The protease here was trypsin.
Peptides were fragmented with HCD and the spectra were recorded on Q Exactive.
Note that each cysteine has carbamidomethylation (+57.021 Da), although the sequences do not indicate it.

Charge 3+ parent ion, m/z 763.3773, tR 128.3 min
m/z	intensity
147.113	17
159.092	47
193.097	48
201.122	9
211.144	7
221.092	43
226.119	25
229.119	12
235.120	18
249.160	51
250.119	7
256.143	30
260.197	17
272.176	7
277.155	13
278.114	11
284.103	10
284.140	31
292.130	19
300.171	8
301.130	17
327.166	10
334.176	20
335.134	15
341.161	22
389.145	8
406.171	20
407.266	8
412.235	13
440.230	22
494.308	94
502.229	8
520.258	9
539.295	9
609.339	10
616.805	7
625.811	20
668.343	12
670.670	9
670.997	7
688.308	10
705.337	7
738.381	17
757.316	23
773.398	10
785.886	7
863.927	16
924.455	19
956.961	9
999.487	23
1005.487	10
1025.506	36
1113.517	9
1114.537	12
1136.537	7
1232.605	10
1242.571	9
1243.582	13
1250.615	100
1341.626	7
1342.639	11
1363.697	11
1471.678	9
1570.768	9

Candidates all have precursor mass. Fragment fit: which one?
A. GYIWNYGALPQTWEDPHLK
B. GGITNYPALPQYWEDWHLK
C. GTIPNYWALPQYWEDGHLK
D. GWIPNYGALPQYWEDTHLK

A (GYIWNYGALPQTWEDPHLK). Number of matched b and y ions: 13 for A, 2 for B, 2 for C and 2 for D.

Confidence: confident
Annotated peaks:
| m/z | ion |
|---|---|
| 147.113 | y1 |
| 260.197 | y2 |
| 494.308 | y4 |
| 609.339 | y5 |
| 738.381 | y6 |
| 924.455 | y7 |
| 1025.506 | y8 |
| 1250.615 | y10 |
| 625.811 | y10²⁺ |
| 1363.697 | y11 |
| 221.092 | b2 |
| 334.176 | b3 |
| 520.258 | b4 |
| 1136.537 | y9-NH3 |
| 1232.605 | y10-H2O |
| 616.805 | y10-H2O²⁺ |
| 193.097 | a2 |
| 211.144 | int. LP |
| 226.119 | int. PQ |
| 235.120 | int. PH |
| 249.160 | int. YI-CO |
| 250.119 | int. NY-CO |
| 272.176 | int. IW-CO |
| 277.155 | int. YI |
| 278.114 | int. NY |
| 292.130 | int. YGA |
| 300.171 | int. IW |
| 301.130 | int. WN |
| 327.166 | int. PQT |
| 335.134 | int. NYG |
| 406.171 | int. NYGA |
| 757.316 | int. PQTWED |
| 159.092 | W immonium |